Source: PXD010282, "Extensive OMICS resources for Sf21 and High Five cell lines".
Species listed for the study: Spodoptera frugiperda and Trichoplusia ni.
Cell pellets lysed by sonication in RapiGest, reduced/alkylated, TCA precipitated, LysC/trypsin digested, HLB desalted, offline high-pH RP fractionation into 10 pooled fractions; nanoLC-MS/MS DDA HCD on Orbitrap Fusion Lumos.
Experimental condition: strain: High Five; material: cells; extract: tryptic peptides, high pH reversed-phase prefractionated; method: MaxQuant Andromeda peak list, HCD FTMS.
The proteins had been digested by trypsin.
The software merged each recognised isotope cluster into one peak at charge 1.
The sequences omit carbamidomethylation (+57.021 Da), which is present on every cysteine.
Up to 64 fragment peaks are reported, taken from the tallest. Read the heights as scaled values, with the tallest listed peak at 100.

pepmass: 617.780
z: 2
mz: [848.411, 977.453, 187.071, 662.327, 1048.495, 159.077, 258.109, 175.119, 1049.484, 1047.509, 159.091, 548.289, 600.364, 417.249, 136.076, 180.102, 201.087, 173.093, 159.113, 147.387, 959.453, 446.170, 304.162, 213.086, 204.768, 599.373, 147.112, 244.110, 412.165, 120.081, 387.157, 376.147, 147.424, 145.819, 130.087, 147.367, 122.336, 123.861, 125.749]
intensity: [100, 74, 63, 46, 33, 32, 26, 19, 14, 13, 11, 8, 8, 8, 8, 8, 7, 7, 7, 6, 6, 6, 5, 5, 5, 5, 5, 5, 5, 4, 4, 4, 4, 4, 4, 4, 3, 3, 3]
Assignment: DAAEWNMLER
Estimated probability: 0.99
Alternative assignments: none
Modified residues: none | Elemental formula: C52H79N15O18S | Calculated monoisotopic mass: 1233.5448 Da | Explained intensity: 78% | Protein match: Protein SMG5 (LOC113503368, A0A7E5WL39) | Position in protein: 697-706 | Species: Trichoplusia ni | Neutral mass: 1233.545 Da | Order not shown by the fragments: D1-A2
Fragment ions: 159.077 a2; 159.091 imm. W; 173.093 AE-CO internal; 175.119 y1; 187.071 b2; 201.087 AE internal; 258.109 b3; 304.162 y2; 387.157 b4; 417.249 y3; 548.289 y4; 662.327 y5; 848.411 y6; 959.453 y7-H2O; 977.453 y7; 1048.495 y8